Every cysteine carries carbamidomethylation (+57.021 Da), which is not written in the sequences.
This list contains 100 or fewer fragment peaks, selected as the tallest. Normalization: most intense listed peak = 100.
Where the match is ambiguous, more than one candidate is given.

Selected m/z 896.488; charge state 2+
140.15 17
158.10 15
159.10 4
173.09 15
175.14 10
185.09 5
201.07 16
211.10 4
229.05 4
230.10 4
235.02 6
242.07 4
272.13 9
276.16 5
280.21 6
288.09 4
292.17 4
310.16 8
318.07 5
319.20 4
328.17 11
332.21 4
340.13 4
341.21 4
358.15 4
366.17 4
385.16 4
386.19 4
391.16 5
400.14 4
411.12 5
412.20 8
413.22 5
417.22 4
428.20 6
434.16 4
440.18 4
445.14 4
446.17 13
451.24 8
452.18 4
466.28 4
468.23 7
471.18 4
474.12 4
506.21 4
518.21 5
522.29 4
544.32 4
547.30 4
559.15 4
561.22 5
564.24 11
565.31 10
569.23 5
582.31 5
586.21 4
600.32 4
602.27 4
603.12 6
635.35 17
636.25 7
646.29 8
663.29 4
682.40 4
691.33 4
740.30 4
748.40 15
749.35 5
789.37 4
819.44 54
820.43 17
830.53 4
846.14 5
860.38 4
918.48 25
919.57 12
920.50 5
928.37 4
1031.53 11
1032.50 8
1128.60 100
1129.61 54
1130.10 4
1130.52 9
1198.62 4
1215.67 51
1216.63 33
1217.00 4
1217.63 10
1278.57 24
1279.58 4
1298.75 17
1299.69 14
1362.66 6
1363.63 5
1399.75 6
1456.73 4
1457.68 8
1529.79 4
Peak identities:
158.10,y1-NH3
173.09,a2
175.14,y1
201.07,b2
272.13,b3
412.20,b5-H2O
434.16,y3-NH3
451.24,y3
547.30,y4-NH3
559.15,b6-H2O
564.24,y4
635.35,y5
646.29,b7-H2O
748.40,y6
749.35,y6 isotope
819.44,y7
820.43,y7 isotope
918.48,y8
919.57,y8 isotope
1031.53,y9
1032.50,y9 isotope
1128.60,y10
1129.61,y10 isotope
1198.62,y11-NH3
1215.67,y11
1216.63,y11 isotope
1362.66,y12
1363.63,y12 isotope
Candidate: SLAGTM[Oxidation]SPLVALALFER (firm)
Modifications: oxidation on M6
Monoisotopic mass: 1790.9601 Da
Backbone bonds with an ion: 13 of 16
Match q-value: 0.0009
Source protein: Fungal lipase-type domain-containing protein (Tery_3825, Q10Y05)
Termini: one end was not made by the enzyme
Order not fixed by the main ion series: S1-L2, G4-T5, F15-E16

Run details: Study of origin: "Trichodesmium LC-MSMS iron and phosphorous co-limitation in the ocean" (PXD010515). The sample originates from Trichodesmium erythraeum IMS101. Sample conditions: strain: IMS101. The proteins underwent trypsin digestion. Spectra from Orbitrap Fusion. Expect fragment mass errors of up to 0.5 m/z.